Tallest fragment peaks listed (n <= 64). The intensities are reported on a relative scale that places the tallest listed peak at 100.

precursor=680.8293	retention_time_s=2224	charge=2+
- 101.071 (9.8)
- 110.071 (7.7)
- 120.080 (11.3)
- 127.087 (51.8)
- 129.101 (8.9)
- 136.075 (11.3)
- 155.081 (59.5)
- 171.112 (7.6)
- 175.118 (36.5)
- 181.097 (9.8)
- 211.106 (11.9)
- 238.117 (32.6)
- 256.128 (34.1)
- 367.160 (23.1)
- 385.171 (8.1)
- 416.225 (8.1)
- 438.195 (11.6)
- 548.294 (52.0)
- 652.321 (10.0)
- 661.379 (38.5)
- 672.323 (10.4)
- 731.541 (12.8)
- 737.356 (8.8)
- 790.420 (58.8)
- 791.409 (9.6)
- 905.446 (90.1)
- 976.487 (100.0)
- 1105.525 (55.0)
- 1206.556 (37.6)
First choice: GPTEADELMK(gg)R
ID confidence: 99%
Next best: none found
Modifications: a diglycine remnant of ubiquitin on K10; Theoretical neutral mass: 1359.6453 Da; Precursor error: -0.9 ppm; Backbone bonds with an ion: 9 of 10; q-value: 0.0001; Taxon: Mus musculus; Observed mass: 1359.644 Da; Residues the ladder does not order: M9-K10
Ions assigned:
127.087 → a2
155.081 → b2
175.118 → y1
238.117 → b3-H2O
256.128 → b3
367.160 → b4-H2O
385.171 → b4
438.195 → b5-H2O
548.294 → y3
652.321 → y10++
661.379 → y4
790.420 → y5
905.446 → y6
976.487 → y7
1105.525 → y8

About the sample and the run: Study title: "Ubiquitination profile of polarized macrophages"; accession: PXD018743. In terms of species, the sample is from Mus musculus. The study profiles protein ubiquitination in mouse macrophages polarized by different stimuli. Macrophages treated with PBS (control), LPS (pro-inflammatory) or IL-4 (alternative stimulation) were subjected to ubiquitin-remnant (K-ε-GG) peptide enrichment and label-free LC-MS/MS, one run per condition. Experimental condition: material: macrophages; treatment: vehicle (PBS); extract: K-ε-GG ubiquitin remnant peptide enrichment. Enzymatic digestion was performed using trypsin. The instrument was Q Exactive, and the fragmentation method was HCD.